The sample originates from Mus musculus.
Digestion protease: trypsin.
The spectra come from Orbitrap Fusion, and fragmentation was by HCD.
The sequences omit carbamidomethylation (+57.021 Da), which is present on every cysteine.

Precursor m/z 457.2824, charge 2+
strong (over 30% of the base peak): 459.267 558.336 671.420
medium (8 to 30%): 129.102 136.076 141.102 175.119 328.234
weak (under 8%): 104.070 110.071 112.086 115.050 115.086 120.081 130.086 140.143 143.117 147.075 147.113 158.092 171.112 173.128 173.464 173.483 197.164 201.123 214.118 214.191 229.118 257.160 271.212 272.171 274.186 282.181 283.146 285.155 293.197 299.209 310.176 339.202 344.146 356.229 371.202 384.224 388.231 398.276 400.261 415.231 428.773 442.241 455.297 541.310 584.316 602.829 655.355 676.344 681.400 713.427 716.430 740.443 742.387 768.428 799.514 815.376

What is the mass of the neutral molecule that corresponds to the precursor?
The neutral mass is 912.550 Da, from (m/z − 1.00728) × 2.

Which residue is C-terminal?
R (arginine).

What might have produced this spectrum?
K[+114.0429]LVANVR [confident]

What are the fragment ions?
112.086 is imm(R-NH3); 143.117 is internal VA-CO; 158.092 is y1-NH3; 171.112 is internal VA; 175.119 is y1; 214.118 is internal NV; 257.160 is y2-NH3; 274.186 is y2; 285.155 is internal VAN; 328.234 is a2; 339.202 is b2-NH3; 356.229 is b2; 371.202 is y3-NH3; 384.224 is internal VANV; 388.231 is y3; 442.241 is y4-NH3; 455.297 is b3; 459.267 is y4; 541.310 is y5-NH3; 558.336 is y5; 671.420 is y6

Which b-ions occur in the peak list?
b2 and b3.

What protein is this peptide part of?
Long-chain fatty acid transport protein 5 (Slc27a5, Q4LDG0), residues 517 to 523.

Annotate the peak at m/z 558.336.
m/z: 558.336 | Ion: y5 | Description: the last 5 residues (VANVR), charge 1+